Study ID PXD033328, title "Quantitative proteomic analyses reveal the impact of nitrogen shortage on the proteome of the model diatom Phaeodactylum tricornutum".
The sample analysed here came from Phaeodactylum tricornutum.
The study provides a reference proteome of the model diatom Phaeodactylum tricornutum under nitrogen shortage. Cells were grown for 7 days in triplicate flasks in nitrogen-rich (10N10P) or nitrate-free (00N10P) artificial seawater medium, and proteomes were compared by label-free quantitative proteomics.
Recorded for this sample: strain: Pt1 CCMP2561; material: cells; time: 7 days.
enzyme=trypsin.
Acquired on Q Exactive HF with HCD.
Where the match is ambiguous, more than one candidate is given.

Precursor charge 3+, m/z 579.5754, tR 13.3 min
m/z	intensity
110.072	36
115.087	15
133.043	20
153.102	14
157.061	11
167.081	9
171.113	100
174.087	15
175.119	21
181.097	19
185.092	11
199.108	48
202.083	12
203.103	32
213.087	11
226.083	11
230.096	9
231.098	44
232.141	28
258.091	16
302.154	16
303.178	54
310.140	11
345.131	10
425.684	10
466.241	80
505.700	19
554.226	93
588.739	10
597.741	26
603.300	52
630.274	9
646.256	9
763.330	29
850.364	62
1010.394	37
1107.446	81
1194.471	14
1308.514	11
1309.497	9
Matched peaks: 110.072 imm. H, 133.043 imm. C(cam), 167.081 int SP-H2O, 171.113 a2, 174.087 int NS-CO, 175.119 y1, 181.097 b2-H2O, 185.092 int SP, 199.108 b2, 202.083 int NS, 203.103 int TE-CO, 213.087 int TE-H2O, 230.096 int PC(cam)-CO, 231.098 int TE, 232.141 y2, 258.091 int PC(cam), 302.154 y5++, 303.178 y3, 425.684 y7++, 466.241 y4, 505.700 y8++, 554.226 y9++, 588.739 y10-H2O++, 597.741 y10++, 603.300 y5, 630.274 b6, 646.256 y11-NH3++, 763.330 y6, 850.364 y7, 1010.394 y8, 1107.446 y9, 1194.471 y10, 1308.514 y11
Assignment: TPTENSPC(cam)SC(cam)HYAGR
Match probability: 0.99
Molecular formula: C69H105N23O26S2; Protein match: peptidylprolyl isomerase (PTTT1_LOCUS2997, A0A8J9X2Q7); Location: 36-50; Neutral mass: 1735.704 Da